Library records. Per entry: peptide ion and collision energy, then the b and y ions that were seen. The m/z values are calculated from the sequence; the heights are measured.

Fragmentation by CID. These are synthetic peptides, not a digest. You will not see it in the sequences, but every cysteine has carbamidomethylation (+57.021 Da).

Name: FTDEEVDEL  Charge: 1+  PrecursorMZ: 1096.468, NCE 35
MZ=364.150|INT=1 [b3]
MZ=475.240|INT=6 [y4]
MZ=493.193|INT=5 [b4]
MZ=604.282|INT=10 [y5]
MZ=622.235|INT=15 [b5]
MZ=721.304|INT=36 [b6]
MZ=733.325|INT=5 [y6]
MZ=836.331|INT=39 [b7]
MZ=848.352|INT=6 [y7]
MZ=949.400|INT=2 [y8]
MZ=965.373|INT=100 [b8]

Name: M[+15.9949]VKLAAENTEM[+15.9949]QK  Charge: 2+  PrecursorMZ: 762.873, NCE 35
MZ=247.111|INT=10 [b2]
MZ=275.171|INT=10 [y2]
MZ=375.206|INT=10 [b3]
MZ=422.207|INT=15 [y3]
MZ=488.290|INT=35 [b4]
MZ=519.232|INT=10 [y9++]
MZ=551.249|INT=5 [y4]
MZ=552.274|INT=10 [b10++]
MZ=559.327|INT=25 [b5]
MZ=630.364|INT=30 [b6]
MZ=639.822|INT=50 [y11++]
MZ=652.297|INT=20 [y5]
MZ=689.821|INT=10 [b12++]
MZ=766.340|INT=5 [y6]
MZ=873.450|INT=20 [b8]
MZ=895.383|INT=45 [y7]
MZ=966.420|INT=90 [y8]
MZ=974.498|INT=20 [b9]
MZ=1037.457|INT=100 [y9]
MZ=1103.540|INT=30 [b10]
MZ=1150.541|INT=95 [y10]
MZ=1278.636|INT=20 [y11]
MZ=1378.634|INT=5 [b12]

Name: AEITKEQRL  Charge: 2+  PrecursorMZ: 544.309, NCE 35
MZ=201.087|INT=25 [b2]
MZ=272.160|INT=1 [b5++]
MZ=288.203|INT=7 [y2]
MZ=314.171|INT=9 [b3]
MZ=336.682|INT=1 [b6++]
MZ=337.203|INT=11 [y5++]
MZ=387.727|INT=29 [y6++]
MZ=415.219|INT=22 [b4]
MZ=416.262|INT=70 [y3]
MZ=444.269|INT=100 [y7++]
MZ=478.762|INT=37 [b8++]
MZ=508.790|INT=14 [y8++]
MZ=672.356|INT=24 [b6]
MZ=673.399|INT=49 [y5]
MZ=774.447|INT=60 [y6]
MZ=800.415|INT=2 [b7]
MZ=887.531|INT=17 [y7]

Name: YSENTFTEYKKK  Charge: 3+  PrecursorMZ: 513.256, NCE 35
MZ=251.103|INT=20 [b2]
MZ=275.208|INT=3 [y2]
MZ=283.687|INT=2 [y4++]
MZ=348.208|INT=2 [y5++]
MZ=380.145|INT=1 [b3]
MZ=398.732|INT=4 [y6++]
MZ=403.303|INT=1 [y3]
MZ=472.266|INT=6 [y7++]
MZ=494.188|INT=3 [b4]
MZ=522.790|INT=4 [y8++]
MZ=566.366|INT=3 [y4]
MZ=579.811|INT=21 [y9++]
MZ=595.236|INT=2 [b5]
MZ=632.280|INT=2 [b10++]
MZ=644.333|INT=100 [y10++]
MZ=687.849|INT=94 [y11++]
MZ=695.409|INT=8 [y5]
MZ=696.328|INT=13 [b11++]
MZ=796.456|INT=3 [y6]